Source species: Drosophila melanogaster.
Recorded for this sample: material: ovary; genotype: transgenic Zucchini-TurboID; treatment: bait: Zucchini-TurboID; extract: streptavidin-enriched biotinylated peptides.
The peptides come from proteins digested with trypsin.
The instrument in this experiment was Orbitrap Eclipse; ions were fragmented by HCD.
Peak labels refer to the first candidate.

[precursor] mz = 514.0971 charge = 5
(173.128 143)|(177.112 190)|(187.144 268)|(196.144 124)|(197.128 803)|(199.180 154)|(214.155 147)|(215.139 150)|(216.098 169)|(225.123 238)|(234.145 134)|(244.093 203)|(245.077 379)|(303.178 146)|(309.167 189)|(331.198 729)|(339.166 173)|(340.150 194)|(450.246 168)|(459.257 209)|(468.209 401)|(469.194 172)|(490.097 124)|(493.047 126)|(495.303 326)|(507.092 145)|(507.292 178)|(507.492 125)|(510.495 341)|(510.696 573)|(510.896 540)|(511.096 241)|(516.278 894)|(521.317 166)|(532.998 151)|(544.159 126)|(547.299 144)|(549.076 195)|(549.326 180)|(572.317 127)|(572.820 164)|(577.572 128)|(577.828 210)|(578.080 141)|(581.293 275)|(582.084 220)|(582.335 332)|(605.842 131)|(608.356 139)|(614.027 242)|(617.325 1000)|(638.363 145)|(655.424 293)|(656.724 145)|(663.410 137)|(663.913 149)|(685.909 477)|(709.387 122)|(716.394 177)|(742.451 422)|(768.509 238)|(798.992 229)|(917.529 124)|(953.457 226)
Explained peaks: y2 234.145, y3 331.198, y5 459.257, y6 516.278, y7 617.325, y7^2 309.167, y8 716.394, y14^2 685.909, y15^2 742.451, y15^3 495.303, y16^2 798.992, y16^3 532.998, y18^3 614.027, y19^3 656.724, b2-NH3 225.123, b3-H2O 339.166, b3-NH3 340.150, b4-H2O 468.209, b4-NH3 469.194, b5-H2O 581.293, b6-H2O 709.387, b8-NH3 953.457, b16-NH3^2 917.529, a2 214.155, p-H2O^5 510.495, p-NH3^5 510.696, internal TGG 216.098, internal NE 244.093, internal DE 245.077, p-NH3^5 M+1 510.896, p-NH3^5 M+2 511.096
Match: QLDELKNELLSLRVAKVTGGAPSK, probability 0.90
Calculated monoisotopic mass: 2565.4490 Da; Intensity explained: 61%; Backbone bonds with an ion: 11 of 23; Species: Drosophila melanogaster; Observed mass: 2565.449 Da